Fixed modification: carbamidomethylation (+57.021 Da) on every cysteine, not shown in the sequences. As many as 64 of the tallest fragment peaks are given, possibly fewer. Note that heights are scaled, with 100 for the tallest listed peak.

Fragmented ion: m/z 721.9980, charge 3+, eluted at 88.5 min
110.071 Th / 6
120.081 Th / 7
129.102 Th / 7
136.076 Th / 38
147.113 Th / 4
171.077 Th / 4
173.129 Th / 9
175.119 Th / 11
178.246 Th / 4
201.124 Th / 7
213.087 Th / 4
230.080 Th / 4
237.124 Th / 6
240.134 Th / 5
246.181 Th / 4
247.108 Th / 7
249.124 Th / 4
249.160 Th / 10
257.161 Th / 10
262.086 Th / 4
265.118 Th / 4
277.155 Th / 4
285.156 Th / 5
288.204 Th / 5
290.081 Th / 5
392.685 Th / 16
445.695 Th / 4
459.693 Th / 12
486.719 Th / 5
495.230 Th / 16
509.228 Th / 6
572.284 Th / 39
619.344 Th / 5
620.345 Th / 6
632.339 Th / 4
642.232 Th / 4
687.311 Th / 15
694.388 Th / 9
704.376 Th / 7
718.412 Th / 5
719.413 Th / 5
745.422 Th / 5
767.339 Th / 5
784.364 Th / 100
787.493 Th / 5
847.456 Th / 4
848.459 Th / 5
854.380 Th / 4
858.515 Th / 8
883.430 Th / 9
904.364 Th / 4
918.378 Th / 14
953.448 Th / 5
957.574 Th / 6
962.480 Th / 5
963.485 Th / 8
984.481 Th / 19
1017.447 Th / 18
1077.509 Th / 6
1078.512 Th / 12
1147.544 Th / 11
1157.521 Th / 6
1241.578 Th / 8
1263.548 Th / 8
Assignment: LYM[Oxidation]EHNNVYTVPDSYFR, 95%
Modifications: oxidation on M3 | Elemental formula: C98H138N24O30S | Theoretical neutral mass: 2162.9731 Da | Precursor error: -0.4 ppm | Cleavages seen: 9 of 16 | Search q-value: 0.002 | Protein match: Fibromodulin (FMOD, Q06828) | Taxon: Homo sapiens | Precursor neutral mass: 2162.972 Da
Matched peaks: 175.12 is y1; 572.28 is y4; 687.31 is y5; 784.36 is y6; 392.69 is y6^2+; 883.43 is y7; 984.48 is y8; 1147.54 is y9; 277.16 is b2; 918.38 is b7; 459.69 is b7^2+; 1017.45 is b8; 509.23 is b8^2+; 767.34 is y6-NH3; 854.38 is b7-CH4SO; 953.45 is b8-CH4SO; 1263.55 is b10-H2O; 249.16 is a2; 173.13 is int. TV-CO; 201.12 is int. TV; 213.09 is int. PD; 237.12 is int. YT-CO; 247.11 is int. YT-H2O; 265.12 is int. YT; 110.07 is H immonium; 120.08 is F immonium; 136.08 is Y immonium

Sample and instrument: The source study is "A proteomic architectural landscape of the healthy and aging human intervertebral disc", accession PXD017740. The sample was obtained from Homo sapiens. Spatial proteomics of human lumbar intervertebral discs from a young and an aged cadaver, sampling 11 locations (outer and inner annulus fibrosus, nucleus pulposus and transition zone) across three disc levels to build a reference proteome and describe age-related changes. Conditions of this sample: material: intervertebral disc; extract: 4M guanidine hydrochloride extract, tryptic peptides; fraction: high pH reversed-phase fraction 2. The sample was digested using trypsin. Acquired on Orbitrap Fusion Lumos with HCD.